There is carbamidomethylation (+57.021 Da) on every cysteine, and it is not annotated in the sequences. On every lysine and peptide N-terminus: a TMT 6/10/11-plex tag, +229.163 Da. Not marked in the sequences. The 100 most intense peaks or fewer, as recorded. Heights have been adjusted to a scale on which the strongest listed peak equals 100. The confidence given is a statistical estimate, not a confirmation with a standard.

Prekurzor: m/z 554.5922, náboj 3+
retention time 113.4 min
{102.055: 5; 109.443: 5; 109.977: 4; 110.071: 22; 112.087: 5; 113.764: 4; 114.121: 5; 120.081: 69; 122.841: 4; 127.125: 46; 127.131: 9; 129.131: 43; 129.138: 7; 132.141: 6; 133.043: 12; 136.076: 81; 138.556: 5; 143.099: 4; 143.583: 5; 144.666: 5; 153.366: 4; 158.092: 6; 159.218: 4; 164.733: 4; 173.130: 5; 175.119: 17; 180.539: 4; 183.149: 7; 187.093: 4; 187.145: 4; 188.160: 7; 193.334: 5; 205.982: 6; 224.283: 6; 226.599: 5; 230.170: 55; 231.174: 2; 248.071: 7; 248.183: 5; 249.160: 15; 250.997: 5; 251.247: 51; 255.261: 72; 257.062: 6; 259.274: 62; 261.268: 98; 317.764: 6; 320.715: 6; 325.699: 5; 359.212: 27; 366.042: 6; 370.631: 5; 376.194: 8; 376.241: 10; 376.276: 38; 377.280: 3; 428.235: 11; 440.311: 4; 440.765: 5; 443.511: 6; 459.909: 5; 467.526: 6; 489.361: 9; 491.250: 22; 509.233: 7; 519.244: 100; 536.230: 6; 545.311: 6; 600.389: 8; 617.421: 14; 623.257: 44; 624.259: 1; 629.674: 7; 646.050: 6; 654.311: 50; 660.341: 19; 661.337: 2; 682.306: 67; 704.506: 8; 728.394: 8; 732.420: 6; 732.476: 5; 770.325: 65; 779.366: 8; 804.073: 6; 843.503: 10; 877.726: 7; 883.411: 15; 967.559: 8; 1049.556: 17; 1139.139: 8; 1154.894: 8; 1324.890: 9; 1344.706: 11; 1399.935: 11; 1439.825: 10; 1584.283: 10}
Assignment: ECYPLFSCSNR
Confidence: 99%
PTMs: only the fixed ones; Chemical formula: C68[13C]4H109N18[15N]O22S2; Precursor mass error: +0.4 ppm; Matched intensity: 50%; Cleavages seen: 9 of 10; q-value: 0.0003; Source protein: DUF19 domain-containing protein (MGAL_10B086064, A0A8B6DBC4); Protein positions: 44-54; Order not fixed by the main ion series: S9-N10
Interpreted peaks: Imm-E (102.06), Imm-R-NH3 (112.09), Imm-F (120.08), reporter (127.13), reporter (127.13), reporter (129.13), reporter (129.14), Imm-C(cam) (133.04), Imm-Y (136.08), y(1)-NH3 (158.09), y(1) (175.12), tag ion (230.17), tag ion M+1 (231.17), int(SC) (248.07), b(1) (359.21), y(3) (376.19), a(2) (491.25), b(2) (519.24), y(4) (536.23), y(5) (623.26), y(5) M+1 (624.26), a(3) (654.31), b(3) (682.31), y(6) (770.33), b(4) (779.37), y(7) (883.41)

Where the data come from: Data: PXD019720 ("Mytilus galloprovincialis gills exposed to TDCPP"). The biological source of the sample is Mytilus galloprovincialis. Sample details: run type: fraction series; material: gills; mixed conditions: control, solvent control (acetone) and TDCPP 10 µg/L at 7 and 28 days; extract: high pH reversed-phase peptide fraction; fraction: fraction 4. Cleaved with trypsin. The mass spectrometer used for acquisition was LTQ Orbitrap Elite.